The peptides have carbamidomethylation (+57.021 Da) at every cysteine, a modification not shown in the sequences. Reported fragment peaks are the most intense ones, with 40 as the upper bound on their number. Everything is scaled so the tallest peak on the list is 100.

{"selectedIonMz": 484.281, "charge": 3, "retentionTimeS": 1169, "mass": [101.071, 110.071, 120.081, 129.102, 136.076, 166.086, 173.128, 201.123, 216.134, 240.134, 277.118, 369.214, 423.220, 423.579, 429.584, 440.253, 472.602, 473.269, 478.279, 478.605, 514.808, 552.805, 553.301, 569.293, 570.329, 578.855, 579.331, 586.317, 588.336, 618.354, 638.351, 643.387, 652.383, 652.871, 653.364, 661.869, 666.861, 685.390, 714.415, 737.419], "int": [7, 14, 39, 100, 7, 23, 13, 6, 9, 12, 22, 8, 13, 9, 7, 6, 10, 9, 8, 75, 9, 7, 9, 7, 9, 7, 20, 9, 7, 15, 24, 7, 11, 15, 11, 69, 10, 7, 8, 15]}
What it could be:
* KSLQEKVSKKEF, 99%
Modifications: none
Elemental formula: C65H111N17O20
Theoretical neutral mass: 1449.8191 Da
Cleavages seen: 8 of 11
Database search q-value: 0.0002
From protein: Sorting nexin-17 (SNX17, Q15036)
Stretches of unproven order: L3-E5, S8-K9
Marked peaks:
mz,ion
101.071,immonium Q
120.081,immonium F
166.086,y1
173.128,int. SL-CO
201.123,int. SL
216.134,b2
277.118,y2-H2O
369.214,y6++
423.220,y3
440.253,b4-NH3
473.269,int. SKKE
478.279,prec-H2O+++
478.605,prec-NH3+++
514.808,b9++
552.805,y9-H2O++
553.301,y9-NH3++
569.293,b5-NH3
578.855,b10++
586.317,b5
618.354,y10++
638.351,y5
661.869,y11++
714.415,b6
737.419,y6

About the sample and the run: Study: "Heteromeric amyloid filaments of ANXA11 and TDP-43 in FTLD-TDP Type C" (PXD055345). This one is from Homo sapiens. Sample conditions: material: prefrontal cortex, sarkosyl-insoluble filament extract; clinical group: FTLD-TDP type C; extract: sarkosyl-insoluble, chymotrypsin digest; fraction: 3. The digestion used chymotrypsin. MS/MS on Q Exactive Plus, fragmentation by HCD.